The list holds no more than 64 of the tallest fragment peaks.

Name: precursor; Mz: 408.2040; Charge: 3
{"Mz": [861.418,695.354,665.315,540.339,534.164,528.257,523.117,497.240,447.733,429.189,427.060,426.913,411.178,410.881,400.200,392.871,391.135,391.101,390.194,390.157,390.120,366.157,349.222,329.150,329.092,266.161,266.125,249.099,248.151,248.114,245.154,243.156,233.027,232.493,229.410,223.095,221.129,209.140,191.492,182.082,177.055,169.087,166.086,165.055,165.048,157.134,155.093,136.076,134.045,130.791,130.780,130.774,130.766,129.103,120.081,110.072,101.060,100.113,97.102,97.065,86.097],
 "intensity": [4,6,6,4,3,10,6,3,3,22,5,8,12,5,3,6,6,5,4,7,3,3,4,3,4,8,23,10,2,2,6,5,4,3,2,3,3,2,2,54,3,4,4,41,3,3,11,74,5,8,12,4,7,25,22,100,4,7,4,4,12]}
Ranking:
1. HQYVHKTFY (prob. 99%)
Mods: none
Precursor mass error: -2.4 ppm
Intensity explained: 57%
Bonds covered: 6 of 8
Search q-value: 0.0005
Protein: Ras-related protein Rab-7b (RAB7B, Q96AH8)
Measured neutral mass: 1221.590 Da
Order not shown by the fragments: H1-Q2, K6-T7
Peaks accounted for: y1 (182.082), y2 (329.150), y5 (695.354), b2 (266.125), b3 (429.189), b4 (528.257), b5 (665.315), b7 2+ (447.733), b2-H2O (248.114), b2-NH3 (249.099), b3-H2O (411.178), int HK (266.161), int YVH (400.200), Imm-H (110.072), Imm-F (120.081), Imm-Y (136.076)

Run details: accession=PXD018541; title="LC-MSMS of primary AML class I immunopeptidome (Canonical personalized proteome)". The biological source of the sample is Homo sapiens. Recorded for this sample: material: leukemic blasts; clinical group: acute myeloid leukemia; extract: MHC class I peptides. No digest: the peptides were measured without adding a protease. The data come from Q Exactive HF.